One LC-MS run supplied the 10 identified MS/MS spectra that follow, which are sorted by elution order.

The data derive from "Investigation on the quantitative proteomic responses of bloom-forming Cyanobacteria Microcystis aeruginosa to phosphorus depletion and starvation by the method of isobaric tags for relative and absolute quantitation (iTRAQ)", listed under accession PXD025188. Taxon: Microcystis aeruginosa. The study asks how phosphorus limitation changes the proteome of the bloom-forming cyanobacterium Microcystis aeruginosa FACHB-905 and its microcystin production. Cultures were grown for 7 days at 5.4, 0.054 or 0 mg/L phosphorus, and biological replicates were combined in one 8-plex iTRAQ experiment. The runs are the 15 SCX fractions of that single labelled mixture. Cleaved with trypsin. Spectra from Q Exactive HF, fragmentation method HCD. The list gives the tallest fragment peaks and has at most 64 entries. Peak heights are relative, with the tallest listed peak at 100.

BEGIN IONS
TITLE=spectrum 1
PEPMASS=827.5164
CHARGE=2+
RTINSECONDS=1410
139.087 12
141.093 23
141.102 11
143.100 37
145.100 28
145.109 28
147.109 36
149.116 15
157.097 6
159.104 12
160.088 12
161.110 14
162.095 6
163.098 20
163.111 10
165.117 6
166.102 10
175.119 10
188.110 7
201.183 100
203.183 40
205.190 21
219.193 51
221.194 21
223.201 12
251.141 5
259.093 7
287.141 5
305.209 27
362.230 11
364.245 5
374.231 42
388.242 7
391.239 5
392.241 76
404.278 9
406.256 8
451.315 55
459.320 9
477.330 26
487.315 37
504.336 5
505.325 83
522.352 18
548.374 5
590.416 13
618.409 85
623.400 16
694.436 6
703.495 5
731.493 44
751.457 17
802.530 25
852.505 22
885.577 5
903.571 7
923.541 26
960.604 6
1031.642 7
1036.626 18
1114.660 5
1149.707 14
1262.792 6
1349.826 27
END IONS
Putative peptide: (+304.21)-SIIIATGATAK(+304.21) [firm, 99%]
Molecular formula: C60[13C]14H132N18[15N]2O21
Bonds covered: 10 of 10
Specificity: one end was not made by the enzyme
Ion assignments:
451.315,y(1)
522.352,y(2)
623.400,y(3)
694.436,y(4)
751.457,y(5)
852.505,y(6)
923.541,y(7)
1036.626,y(8)
1149.707,y(9)
1262.792,y(10)
392.241,b(1)
505.325,b(2)
618.409,b(3)
731.493,b(4)
802.530,b(5)
903.571,b(6)
960.604,b(7)
1031.642,b(8)
487.315,b(2)-H2O
364.245,a(1)
477.330,a(2)
590.416,a(3)
703.495,a(4)
305.209,cleaved tag

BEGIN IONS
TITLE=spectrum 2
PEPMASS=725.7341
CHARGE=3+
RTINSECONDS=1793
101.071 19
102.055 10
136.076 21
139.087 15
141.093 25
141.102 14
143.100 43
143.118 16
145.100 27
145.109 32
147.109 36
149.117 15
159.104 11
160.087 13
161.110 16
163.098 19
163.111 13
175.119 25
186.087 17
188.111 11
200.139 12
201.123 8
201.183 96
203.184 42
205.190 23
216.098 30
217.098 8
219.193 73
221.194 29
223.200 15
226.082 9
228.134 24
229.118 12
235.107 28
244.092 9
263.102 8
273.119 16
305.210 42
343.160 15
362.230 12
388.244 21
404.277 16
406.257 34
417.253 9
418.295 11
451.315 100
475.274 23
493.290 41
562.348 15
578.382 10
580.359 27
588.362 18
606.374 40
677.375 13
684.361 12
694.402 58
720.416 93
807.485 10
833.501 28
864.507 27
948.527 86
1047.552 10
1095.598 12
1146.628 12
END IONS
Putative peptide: (+304.21)-TSINIDFSQGINEK(+304.21) with an M+1 precursor [firm, 99%]
Molecular formula: C81[13C]14H156N24[15N]2O31
Bonds covered: 12 of 13
Ion assignments:
451.315,y(1)
580.359,y(2)
694.402,y(3)
807.485,y(4)
864.507,y(5)
406.257,b(1)
493.290,b(2)
606.374,b(3)
720.416,b(4)
833.501,b(5)
948.527,b(6)
1095.598,b(7)
562.348,y(2)-H2O
677.375,y(3)-NH3
588.362,b(3)-H2O
578.382,a(3)
273.119,internal SQG
343.160,internal NID
101.071,immonium Q
102.055,immonium E
305.210,cleaved tag

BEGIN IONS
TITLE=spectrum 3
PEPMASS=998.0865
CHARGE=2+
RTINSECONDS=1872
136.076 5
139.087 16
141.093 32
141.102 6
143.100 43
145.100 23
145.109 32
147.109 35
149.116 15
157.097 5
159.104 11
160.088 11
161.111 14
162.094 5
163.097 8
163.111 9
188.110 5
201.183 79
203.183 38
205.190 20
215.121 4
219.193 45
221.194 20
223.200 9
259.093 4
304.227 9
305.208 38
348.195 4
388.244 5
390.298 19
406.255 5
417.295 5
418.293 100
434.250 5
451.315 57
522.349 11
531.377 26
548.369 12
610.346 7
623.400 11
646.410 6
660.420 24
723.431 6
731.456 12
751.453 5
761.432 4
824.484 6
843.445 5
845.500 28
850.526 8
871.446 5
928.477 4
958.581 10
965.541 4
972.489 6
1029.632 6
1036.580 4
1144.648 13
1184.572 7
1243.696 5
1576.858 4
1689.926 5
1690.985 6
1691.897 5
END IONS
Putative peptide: (+304.21)-ILEANIADVQTAK(+304.21) with an M+1 precursor [firm, 99%]
Molecular formula: C74[13C]14H152N22[15N]2O27
Bonds covered: 12 of 12
Ion assignments:
451.315,y(1)
522.349,y(2)
623.400,y(3)
751.453,y(4)
850.526,y(5)
965.541,y(6)
1036.580,y(7)
1576.858,y(12)
418.293,b(1)
531.377,b(2)
660.420,b(3)
731.456,b(4)
845.500,b(5)
958.581,b(6)
1029.632,b(7)
1144.648,b(8)
1243.696,b(9)
390.298,a(1)
305.208,cleaved tag

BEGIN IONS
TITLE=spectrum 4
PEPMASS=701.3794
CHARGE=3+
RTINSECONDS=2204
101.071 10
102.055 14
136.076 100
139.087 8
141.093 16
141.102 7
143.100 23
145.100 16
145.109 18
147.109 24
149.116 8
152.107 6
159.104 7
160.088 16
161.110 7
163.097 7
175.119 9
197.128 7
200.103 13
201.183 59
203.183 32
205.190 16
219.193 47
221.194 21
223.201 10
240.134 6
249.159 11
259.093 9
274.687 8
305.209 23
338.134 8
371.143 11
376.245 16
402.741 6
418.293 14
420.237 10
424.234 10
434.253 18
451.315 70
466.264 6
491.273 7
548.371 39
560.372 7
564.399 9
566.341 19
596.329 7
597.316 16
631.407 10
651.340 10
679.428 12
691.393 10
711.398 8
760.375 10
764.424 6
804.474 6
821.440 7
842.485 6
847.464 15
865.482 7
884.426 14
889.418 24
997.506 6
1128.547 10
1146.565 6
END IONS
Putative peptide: (+304.21)-EYYELGSLYLDK(+304.21) with an M+1 precursor [firm, 99%]
Molecular formula: C84[13C]14H149N19[15N]2O29
Bonds covered: 9 of 11
Ion assignments:
451.315,y(1)
566.341,y(2)
679.428,y(3)
842.485,y(4)
434.253,b(1)
597.316,b(2)
760.375,b(3)
889.418,b(4)
1146.565,b(7)
1128.547,b(7)-H2O
102.055,immonium E
136.076,immonium Y
305.209,cleaved tag

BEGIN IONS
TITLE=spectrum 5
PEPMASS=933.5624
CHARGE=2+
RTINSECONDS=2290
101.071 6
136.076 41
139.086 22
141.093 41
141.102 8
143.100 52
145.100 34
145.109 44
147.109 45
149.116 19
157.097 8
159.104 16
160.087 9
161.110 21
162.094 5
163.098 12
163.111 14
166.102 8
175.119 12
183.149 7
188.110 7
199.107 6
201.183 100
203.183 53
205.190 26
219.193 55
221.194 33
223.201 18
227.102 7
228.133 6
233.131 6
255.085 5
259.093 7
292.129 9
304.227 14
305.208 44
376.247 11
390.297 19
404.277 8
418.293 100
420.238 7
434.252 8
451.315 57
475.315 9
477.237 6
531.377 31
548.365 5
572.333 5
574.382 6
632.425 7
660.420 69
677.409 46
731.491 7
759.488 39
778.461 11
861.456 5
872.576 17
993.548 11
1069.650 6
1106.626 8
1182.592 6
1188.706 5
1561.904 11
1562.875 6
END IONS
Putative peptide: (+304.21)-LLEVISQTPEK(+304.21) with an M+1 precursor [firm, 99%]
Molecular formula: C70[13C]14H145N19[15N]2O25
Bonds covered: 8 of 10
Ion assignments:
451.315,y(1)
677.409,y(3)
778.461,y(4)
993.548,y(6)
1106.626,y(7)
418.293,b(1)
531.377,b(2)
660.420,b(3)
759.488,b(4)
872.576,b(5)
1188.706,b(8)
1069.650,b(7)-H2O
390.297,a(1)
632.425,a(3)
731.491,a(4)
101.071,immonium Q
305.208,cleaved tag

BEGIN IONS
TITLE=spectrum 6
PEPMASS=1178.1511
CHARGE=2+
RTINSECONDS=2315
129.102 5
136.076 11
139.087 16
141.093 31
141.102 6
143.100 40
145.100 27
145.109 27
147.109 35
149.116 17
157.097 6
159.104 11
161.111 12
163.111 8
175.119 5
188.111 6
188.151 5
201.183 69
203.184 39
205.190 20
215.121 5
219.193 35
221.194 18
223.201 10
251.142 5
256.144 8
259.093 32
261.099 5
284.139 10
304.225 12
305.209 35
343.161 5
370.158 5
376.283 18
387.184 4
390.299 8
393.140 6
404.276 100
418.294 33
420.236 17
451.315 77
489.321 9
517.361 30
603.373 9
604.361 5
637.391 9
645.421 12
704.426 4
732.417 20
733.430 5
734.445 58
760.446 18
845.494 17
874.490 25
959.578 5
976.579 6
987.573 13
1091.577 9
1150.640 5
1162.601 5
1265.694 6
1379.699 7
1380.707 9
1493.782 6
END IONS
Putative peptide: (+304.21)-VIQDNIYNDLQPWK(+304.21) with an M+1 precursor [good, 90%]; (+304.21)-VIQDNIYNDLQ(+0.98)PWK(+304.21) [speculative, 10%]
Molecular formula: C94[13C]14H168N26[15N]2O30
Bonds covered: 11 of 13
Ion assignments (first sequence):
451.315,y(1)
637.391,y(2)
734.445,y(3)
404.276,b(1)
517.361,b(2)
645.421,b(3)
760.446,b(4)
874.490,b(5)
987.573,b(6)
1150.640,b(7)
1379.699,b(9)
376.283,a(1)
959.578,a(6)
343.161,internal DNI
393.140,internal YND
136.076,immonium Y
305.209,cleaved tag
1380.707,b(9) M+1

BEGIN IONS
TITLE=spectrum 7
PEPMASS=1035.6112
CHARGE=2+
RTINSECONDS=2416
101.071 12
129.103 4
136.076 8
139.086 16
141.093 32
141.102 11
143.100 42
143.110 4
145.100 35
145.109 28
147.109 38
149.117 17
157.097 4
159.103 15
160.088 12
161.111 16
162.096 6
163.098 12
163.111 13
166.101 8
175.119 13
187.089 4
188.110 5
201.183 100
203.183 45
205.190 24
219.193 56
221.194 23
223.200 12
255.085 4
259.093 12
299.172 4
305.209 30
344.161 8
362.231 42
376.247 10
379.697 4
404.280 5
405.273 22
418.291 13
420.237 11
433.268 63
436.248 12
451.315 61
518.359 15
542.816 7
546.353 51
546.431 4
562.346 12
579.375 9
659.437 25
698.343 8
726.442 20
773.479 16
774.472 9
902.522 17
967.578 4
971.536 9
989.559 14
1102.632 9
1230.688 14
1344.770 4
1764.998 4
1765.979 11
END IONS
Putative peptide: (+304.21)-GALLNESIQIFQK(+304.21) with an M+1 precursor [firm, 99%]
Molecular formula: C80[13C]14H157N23[15N]2O26
Bonds covered: 12 of 12
Ion assignments:
451.315,y(1)
579.375,y(2)
726.442,y(3)
967.578,y(5)
362.231,b(1)
433.268,b(2)
546.353,b(3)
659.437,b(4)
773.479,b(5)
902.522,b(6)
989.559,b(7)
1102.632,b(8)
1230.688,b(9)
562.346,y(2)-NH3
971.536,b(7)-H2O
405.273,a(2)
518.359,a(3)
101.071,immonium Q
305.209,cleaved tag

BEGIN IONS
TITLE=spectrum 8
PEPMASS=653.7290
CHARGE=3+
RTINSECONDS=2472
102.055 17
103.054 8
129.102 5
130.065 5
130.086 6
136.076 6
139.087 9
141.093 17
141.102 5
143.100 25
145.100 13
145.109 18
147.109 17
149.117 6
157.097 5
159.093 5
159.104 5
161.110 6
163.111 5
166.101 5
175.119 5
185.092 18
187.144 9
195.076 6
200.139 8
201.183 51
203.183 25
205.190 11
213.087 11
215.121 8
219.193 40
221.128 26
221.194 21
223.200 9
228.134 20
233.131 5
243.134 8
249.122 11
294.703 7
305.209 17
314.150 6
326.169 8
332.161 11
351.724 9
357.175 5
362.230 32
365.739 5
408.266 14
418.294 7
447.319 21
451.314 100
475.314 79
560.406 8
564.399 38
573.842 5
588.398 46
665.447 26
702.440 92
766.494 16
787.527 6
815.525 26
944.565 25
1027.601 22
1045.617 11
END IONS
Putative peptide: (+304.21)-GLINLETFTTLK(+304.21) with an M+1 precursor [firm, 99%]
Molecular formula: C76[13C]14H152N20[15N]2O25
Bonds covered: 11 of 11
Ion assignments:
451.314,y(1)
564.399,y(2)
665.447,y(3)
766.494,y(4)
362.230,b(1)
475.314,b(2)
588.398,b(3)
702.440,b(4)
815.525,b(5)
944.565,b(6)
1045.617,b(7)
1027.601,b(7)-H2O
447.319,a(2)
560.406,a(3)
787.527,a(5)
200.139,internal IN-CO
221.128,internal TF-CO
228.134,internal IN
243.134,internal LE
249.122,internal TF
357.175,internal NLE
102.055,immonium E
305.209,cleaved tag

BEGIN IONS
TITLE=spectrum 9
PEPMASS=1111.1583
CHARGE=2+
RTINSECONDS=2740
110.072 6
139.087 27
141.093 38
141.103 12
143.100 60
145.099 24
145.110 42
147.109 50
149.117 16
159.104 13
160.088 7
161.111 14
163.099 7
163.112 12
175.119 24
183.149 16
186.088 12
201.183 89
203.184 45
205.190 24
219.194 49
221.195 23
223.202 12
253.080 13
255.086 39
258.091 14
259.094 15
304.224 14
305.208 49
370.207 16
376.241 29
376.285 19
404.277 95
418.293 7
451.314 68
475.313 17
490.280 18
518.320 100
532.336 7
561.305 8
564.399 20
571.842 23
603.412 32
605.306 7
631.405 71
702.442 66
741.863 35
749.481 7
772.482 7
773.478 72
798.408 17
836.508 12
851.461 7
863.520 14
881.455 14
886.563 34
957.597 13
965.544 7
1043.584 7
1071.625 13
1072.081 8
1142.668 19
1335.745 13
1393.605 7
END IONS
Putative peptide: (+304.21)-VNIAAIANAIESGQLK(+304.21) with an M+1 precursor [firm, 99%]
Molecular formula: C84[13C]14H170N26[15N]2O29
Bonds covered: 14 of 15
Ion assignments:
451.314,y(1)
564.399,y(2)
749.481,y(4)
836.508,y(5)
965.544,y(6)
404.277,b(1)
518.320,b(2)
631.405,b(3)
702.442,b(4)
773.478,b(5)
886.563,b(6)
957.597,b(7)
1071.625,b(8)
1142.668,b(9)
376.285,a(1)
603.412,a(3)
370.207,internal NIAA
305.208,cleaved tag

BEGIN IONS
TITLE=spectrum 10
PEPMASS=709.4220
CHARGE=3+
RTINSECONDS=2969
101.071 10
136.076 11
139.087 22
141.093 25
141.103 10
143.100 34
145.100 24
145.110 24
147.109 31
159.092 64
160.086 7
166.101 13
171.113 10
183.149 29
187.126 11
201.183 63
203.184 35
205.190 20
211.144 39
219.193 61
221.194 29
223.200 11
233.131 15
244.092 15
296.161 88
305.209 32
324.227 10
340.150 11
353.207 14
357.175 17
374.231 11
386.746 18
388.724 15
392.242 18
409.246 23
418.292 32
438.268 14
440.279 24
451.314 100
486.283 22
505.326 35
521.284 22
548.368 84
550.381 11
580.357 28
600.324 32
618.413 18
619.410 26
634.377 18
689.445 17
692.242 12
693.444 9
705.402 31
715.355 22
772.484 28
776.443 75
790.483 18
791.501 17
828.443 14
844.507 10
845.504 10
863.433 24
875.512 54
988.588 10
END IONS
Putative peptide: (+304.21)-SLLATIVGADWLEK(+304.21) with an M+2 precursor [firm, 99%]
Molecular formula: C84[13C]14H162N22[15N]2O27
Bonds covered: 7 of 13
Ion assignments:
451.314,y(1)
580.357,y(2)
693.444,y(3)
392.242,b(1)
505.326,b(2)
618.413,b(3)
689.445,b(4)
772.484,b(5)-H2O
159.092,immonium W
305.209,cleaved tag